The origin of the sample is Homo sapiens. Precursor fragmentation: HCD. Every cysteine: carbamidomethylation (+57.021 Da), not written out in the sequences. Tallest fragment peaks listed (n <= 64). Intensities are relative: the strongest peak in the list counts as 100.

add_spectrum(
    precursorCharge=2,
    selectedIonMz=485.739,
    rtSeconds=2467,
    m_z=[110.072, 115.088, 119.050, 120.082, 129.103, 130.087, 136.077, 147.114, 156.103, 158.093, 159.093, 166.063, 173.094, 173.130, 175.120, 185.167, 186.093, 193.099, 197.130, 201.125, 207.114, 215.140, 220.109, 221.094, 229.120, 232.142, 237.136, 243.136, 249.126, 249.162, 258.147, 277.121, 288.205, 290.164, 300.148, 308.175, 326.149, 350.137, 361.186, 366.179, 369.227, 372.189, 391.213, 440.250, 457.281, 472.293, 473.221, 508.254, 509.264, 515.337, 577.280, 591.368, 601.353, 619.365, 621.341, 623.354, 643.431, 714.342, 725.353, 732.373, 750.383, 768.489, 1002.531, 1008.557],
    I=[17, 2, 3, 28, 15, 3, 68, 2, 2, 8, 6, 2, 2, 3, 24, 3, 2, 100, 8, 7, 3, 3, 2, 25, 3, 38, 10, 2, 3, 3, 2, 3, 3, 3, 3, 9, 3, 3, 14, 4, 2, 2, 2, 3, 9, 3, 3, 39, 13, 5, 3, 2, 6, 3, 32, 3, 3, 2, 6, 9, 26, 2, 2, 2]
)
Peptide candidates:
- GYELFEGR (0.99)
Elemental formula: C44H63N11O14 | Explained intensity: 68% | Order taken from the database: G1-Y2
Explained peaks:
175.120	y1
232.142	y2
361.186	y3
508.254	y4
621.341	y5
750.383	y6
221.094	b2
350.137	b3
158.093	y1-NH3
732.373	y6-H2O
193.099	a2
215.140	internal EL-CO
243.136	internal EL
249.126	internal FE-CO
277.121	internal FE
120.082	immonium F
136.077	immonium Y